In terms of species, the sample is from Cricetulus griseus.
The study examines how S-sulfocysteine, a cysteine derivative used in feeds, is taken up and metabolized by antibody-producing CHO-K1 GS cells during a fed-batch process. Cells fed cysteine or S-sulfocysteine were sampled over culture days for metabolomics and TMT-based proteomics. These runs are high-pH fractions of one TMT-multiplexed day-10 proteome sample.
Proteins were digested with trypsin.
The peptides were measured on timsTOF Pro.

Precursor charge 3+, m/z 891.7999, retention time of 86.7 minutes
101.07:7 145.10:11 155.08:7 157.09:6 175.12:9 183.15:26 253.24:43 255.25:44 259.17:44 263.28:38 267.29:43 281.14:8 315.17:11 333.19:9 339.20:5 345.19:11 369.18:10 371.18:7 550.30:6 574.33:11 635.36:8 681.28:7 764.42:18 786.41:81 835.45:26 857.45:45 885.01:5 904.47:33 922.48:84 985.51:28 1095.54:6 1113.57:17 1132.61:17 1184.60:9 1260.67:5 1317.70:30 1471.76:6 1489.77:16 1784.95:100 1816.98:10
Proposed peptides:
  (tmtpro)-QTTEASPIQGATAQQAPDQLTGR [99%]
PTMs: a TMTpro tag on the N-terminus | Molecular formula: C105[13C]7H186N32[15N]2O41 | Calculated mass: 2672.3690 Da | Mass error: +3.3 ppm | Explained intensity: 52% | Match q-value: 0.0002 | Measured neutral mass: 2672.378 Da
Peak identities:
101.07 7 none
145.10 11 none
155.08 7 none
157.09 6 none
175.12 9 y1+
183.15 26 none
253.24 43 none
255.25 44 none
259.17 44 none
263.28 38 none
267.29 43 none
281.14 8 none
315.17 11 none
333.19 9 y3+
339.20 5 internal PIQ
345.19 11 y6++
369.18 10 none
371.18 7 none
550.30 6 none
574.33 11 y5+
635.36 8 b3+
681.28 7 none
764.42 18 b4+
786.41 81 y7+
835.45 26 b5+
857.45 45 y8+
885.01 5 none
904.47 33 b6-H2O+
922.48 84 b6+
985.51 28 y9+
1095.54 6 y10-H2O+
1113.57 17 y10+
1132.61 17 b8+
1184.60 9 y11+
1260.67 5 b9+
1317.70 30 b10+
1471.76 6 b12-H2O+
1489.77 16 b12+
1784.95 100 none
1816.98 10 none